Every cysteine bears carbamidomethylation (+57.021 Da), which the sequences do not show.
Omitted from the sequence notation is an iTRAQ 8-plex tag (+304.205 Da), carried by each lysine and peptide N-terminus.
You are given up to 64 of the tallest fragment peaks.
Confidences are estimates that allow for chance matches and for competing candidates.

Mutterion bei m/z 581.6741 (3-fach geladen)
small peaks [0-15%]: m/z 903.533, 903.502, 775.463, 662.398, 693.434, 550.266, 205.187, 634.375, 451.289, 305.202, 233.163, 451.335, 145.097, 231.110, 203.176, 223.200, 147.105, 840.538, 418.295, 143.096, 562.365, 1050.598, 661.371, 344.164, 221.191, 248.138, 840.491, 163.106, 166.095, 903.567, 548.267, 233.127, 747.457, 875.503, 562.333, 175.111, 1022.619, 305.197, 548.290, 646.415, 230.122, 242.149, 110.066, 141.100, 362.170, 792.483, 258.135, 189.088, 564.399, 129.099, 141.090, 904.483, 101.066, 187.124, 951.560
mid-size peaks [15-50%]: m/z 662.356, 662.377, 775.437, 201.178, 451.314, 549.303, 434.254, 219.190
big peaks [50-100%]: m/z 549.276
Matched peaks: 451.314 y1 +K | 693.434 y3 +IE | 840.491 y4 +F | 434.254 b1 +E | 549.276 b2 +D | 662.356 b3 +I | 775.463 b4 +I | 903.502 b5 +Q | 1050.598 b6 +F | 951.560 y5-NH3 | 634.375 a3 | 875.503 a5 | 242.149 internal IQ
Putative peptide: EDIIQFIEK
ID confidence: 98%
Alternative assignments: nothing close
Modifications: only the fixed ones; Formula: C66[13C]14H131N17[15N]2O23; Monoisotopic mass: 1742.0076 Da; Precursor error: -4.1 ppm; Backbone bonds with an ion: 7 of 8; Protein: Protein disulfide-isomerase (Ahy_A07g033739, A0A445C9Y8); Position in protein: 475-483; Taxon: Arachis hypogaea; Precursor neutral mass: 1742.000 Da; Stretches of unproven order: I7-E8

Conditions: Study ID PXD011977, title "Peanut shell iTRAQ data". Taxonomy: Arachis hypogaea. Proteomic identification and quantitation of peanut shells under different treatment conditions. Samples were iTRAQ-labelled, pooled into two multiplexed sets, and each set was separated into high-pH reversed-phase fractions analysed by LC-MS/MS. Sample details: run type: fraction series; material: shell; extract: high-pH reversed-phase peptide fraction; itraq channels: mixed treatment conditions. Protease for the digest: trypsin. Source instrument: TripleTOF 5600.